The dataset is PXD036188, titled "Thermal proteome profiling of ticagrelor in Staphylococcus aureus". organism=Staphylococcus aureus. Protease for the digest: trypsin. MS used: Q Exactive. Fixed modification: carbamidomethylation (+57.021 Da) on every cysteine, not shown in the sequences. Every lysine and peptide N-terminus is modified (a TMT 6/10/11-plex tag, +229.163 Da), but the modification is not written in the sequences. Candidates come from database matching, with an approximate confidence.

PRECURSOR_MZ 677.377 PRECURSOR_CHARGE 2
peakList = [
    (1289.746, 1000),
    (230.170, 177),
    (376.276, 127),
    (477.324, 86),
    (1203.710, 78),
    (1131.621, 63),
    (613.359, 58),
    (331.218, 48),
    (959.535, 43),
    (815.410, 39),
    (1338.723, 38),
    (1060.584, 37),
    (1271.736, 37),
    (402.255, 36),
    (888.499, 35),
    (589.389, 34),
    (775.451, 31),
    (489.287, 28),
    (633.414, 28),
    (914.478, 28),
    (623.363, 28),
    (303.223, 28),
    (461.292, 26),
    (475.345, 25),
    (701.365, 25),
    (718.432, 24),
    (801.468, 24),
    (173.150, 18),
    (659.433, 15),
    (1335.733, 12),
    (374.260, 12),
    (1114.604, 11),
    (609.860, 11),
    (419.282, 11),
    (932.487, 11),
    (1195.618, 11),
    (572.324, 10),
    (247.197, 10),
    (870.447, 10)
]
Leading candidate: TASM[Oxidation]ENVK [99%]
Modified residues: oxidation on M4; Chemical formula: C51[13C]8H102N12[15N]2O19S; Protein match: Demethylmenaquinone methyltransferase (menG, P67061); Residues: 94-101; Species: Staphylococcus aureus
Matched peaks: 230.170 -> whole tag, 303.223 -> a1, 331.218 -> b1, 374.260 -> a2, 376.276 -> y1, 402.255 -> b2, 461.292 -> a3, 475.345 -> y2, 489.287 -> b3, 572.324 -> b4-CH4SO, 589.389 -> y3, 701.365 -> b5-CH4SO, 718.432 -> y4, 801.468 -> y5-CH4SO, 815.410 -> b6-CH4SO, 888.499 -> y6-CH4SO, 914.478 -> b7-CH4SO, 959.535 -> y7-CH4SO